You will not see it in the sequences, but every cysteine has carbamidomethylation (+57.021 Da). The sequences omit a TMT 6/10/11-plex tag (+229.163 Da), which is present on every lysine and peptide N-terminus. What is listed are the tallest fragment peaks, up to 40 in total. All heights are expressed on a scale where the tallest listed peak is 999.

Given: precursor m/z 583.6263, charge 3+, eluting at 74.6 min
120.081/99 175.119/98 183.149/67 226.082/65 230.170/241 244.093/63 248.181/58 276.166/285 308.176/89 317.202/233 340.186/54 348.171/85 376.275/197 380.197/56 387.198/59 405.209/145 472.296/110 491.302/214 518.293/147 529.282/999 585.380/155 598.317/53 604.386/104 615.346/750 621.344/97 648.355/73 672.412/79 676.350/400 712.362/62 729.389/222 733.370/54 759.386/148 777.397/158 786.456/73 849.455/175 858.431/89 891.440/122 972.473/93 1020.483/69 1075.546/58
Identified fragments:
175.119 y1 +R
276.166 y2 +T
405.209 y3 +E
518.293 y4 +L
615.346 y5 +P
308.176 y5++
729.389 y6 +N
858.431 y7 +E
972.473 y8 +N
317.202 b1 +S
529.282 b3 +PD
676.350 b4 +F
777.397 b5 +T
891.440 b6 +N
1020.483 b7 +E
387.198 y3-H2O
598.317 y5-NH3
712.362 y6-NH3
759.386 b5-H2O
648.355 a4
226.082 NE-H2O internal
244.093 NE internal
340.186 PLE internal
120.081 imm F
230.170 intact tag
Call: SPDFTNENPLETR
P(correct): 0.99
Mods: only the fixed ones; Elemental formula: C72[13C]4H118N19[15N]O27; Calculated mass: 1747.8580 Da; Precursor error: -0.5 ppm; Share of listed intensity explained: 75%; Cleavages seen: 11 of 12; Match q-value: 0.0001; Protein: Sodium/potassium-transporting ATPase subunit alpha-1 (Atp1a1, Q8VDN2); Neutral mass: 1747.857 Da; Order not fixed by the main ion series: P2-D3

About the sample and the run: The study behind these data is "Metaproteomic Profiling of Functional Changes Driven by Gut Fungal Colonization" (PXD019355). The origin of the sample is Mus musculus. The sample: material: jejunal tissue. Enzyme: trypsin. Setup: Orbitrap Fusion Lumos, HCD.